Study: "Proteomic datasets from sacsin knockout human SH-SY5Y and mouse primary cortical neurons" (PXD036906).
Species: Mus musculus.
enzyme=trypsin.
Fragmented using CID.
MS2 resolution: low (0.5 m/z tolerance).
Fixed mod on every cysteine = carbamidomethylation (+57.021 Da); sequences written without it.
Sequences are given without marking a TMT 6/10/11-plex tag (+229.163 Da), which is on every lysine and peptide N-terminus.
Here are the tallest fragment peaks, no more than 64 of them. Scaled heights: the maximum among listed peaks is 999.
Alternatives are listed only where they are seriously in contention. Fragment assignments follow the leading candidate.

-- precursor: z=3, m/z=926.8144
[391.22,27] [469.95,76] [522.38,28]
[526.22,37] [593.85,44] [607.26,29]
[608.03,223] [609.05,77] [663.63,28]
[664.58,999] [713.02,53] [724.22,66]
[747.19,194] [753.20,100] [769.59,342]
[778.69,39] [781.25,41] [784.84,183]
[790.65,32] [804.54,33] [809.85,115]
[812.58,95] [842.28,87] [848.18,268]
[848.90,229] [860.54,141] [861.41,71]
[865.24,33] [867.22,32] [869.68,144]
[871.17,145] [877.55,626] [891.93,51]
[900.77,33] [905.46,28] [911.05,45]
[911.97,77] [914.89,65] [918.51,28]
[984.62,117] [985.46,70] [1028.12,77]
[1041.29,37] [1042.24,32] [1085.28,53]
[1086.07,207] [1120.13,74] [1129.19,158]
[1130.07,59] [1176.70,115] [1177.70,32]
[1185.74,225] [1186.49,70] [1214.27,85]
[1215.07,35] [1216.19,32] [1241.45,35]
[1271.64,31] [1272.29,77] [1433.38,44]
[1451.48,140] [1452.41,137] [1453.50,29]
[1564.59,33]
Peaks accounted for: 522.38 [y5], 1041.29 [y10], 1241.45 [y12], 1451.48 [y14], 1564.59 [y15], 469.95 [b4++], 608.03 [b6++], 664.58 [b7++], 713.02 [b8++], 769.59 [b9++], 869.68 [b11++], 984.62 [b13++], 1028.12 [b14++], 1086.07 [b15++], 1129.19 [b16++], 753.20 [b16+++], 1185.74 [b17++], 1214.27 [b18++], 809.85 [b18+++], 1271.64 [b19++], 848.18 [b19+++], 877.55 [b20+++], 391.22 [y4-H2O], 860.54 [b11-H2O++], 1176.70 [b17-H2O++], 1452.41 [y14 M+1]
Top hit: HKVDLYLPLSLDDSDSLGDSM, very high
Elemental formula: C116[13C]8H198N26[15N]2O41S | Explained intensity: 65% | Bond coverage: 14 of 20 | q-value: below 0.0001 | Protein: Neuronal migration protein doublecortin (Dcx, O88809) | Organism: Mus musculus | Order not shown by the fragments: H1-D4, L5-Y6, S10-L11